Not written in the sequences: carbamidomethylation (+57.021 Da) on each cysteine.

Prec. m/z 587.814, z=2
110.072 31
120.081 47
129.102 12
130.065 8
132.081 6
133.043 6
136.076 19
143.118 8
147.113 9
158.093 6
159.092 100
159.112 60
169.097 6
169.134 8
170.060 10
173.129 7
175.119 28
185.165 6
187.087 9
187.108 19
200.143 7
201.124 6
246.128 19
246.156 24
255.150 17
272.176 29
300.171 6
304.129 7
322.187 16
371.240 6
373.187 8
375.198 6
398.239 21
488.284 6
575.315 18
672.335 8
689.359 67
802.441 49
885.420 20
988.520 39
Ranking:
1. SVWLNSLEAR [very strong, 99%]
PTMs: none
Calculated mass: 1173.6142 Da
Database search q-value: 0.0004
Residues the ladder does not order: S1-V2
Labelled peaks: 159.092 is Imm-W | 689.359 is y6 | 159.112 is a2 | 802.441 is y7 | 988.520 is y8 | 272.176 is int(WL-CO) | 175.119 is y1 | 246.156 is y2 | 187.108 is b2 | 575.315 is y5 | 373.187 is b3 | 672.335 is y6-NH3 | 173.129 is int(SL-CO) | 488.284 is y4 | 158.093 is y1-NH3 | 201.124 is int(SL) | 375.198 is y3 | 300.171 is int(WL) | 169.097 is b2-H2O

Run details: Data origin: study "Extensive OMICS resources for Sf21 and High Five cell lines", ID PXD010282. Organisms in this study: Spodoptera frugiperda and Trichoplusia ni. Sample details: strain: Sf21; material: cells; extract: tryptic peptides, high pH reversed-phase prefractionated; method: MaxQuant Andromeda peak list, HCD FTMS. The proteins underwent trypsin digestion. Where isotope peaks gave a fragment's charge, it was converted to its singly charged m/z.